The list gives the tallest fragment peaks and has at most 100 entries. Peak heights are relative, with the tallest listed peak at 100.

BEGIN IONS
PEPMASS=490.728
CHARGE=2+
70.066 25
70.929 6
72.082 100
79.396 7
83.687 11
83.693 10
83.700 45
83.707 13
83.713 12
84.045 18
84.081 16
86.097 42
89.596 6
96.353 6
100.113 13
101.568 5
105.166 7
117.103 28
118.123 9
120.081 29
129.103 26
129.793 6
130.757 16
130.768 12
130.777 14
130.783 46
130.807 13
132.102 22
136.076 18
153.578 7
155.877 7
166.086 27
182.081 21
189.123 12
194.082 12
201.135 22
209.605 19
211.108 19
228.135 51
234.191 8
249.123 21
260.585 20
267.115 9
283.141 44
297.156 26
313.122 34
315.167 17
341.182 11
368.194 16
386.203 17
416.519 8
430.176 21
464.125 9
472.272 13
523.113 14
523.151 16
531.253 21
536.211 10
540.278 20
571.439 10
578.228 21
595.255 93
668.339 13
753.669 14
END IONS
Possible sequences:
1. VQSAPGQM[+15.9949]F, 99%
Formula: C42H65N11O14S; Theoretical neutral mass: 979.4433 Da; Protein's organism: Homo sapiens; Precursor neutral mass: 979.441 Da; Residues whose order the peaks leave open: V1-Q2, P5-G6
Annotation: 166.09 is y1; 313.12 is y2; 595.26 is y5; 228.14 is b2; 315.17 is b3; 386.20 is b4; 540.28 is b6; 668.34 is b7; 249.12 is y2-CH4SO; 531.25 is y5-CH4SO; 578.23 is y5-NH3; 211.11 is b2-NH3; 297.16 is b3-H2O; 368.19 is b4-H2O; 283.14 is internal PGQ; 430.18 is internal PGQM[+15.9949]; 70.07 is immonium P; 72.08 is immonium V; 84.05 is immonium Q-NH3; 120.08 is immonium F

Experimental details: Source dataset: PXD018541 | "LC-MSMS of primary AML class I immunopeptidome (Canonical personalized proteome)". organism=Homo sapiens. The peptides were measured without protease digestion. Instrument used: Q Exactive HF.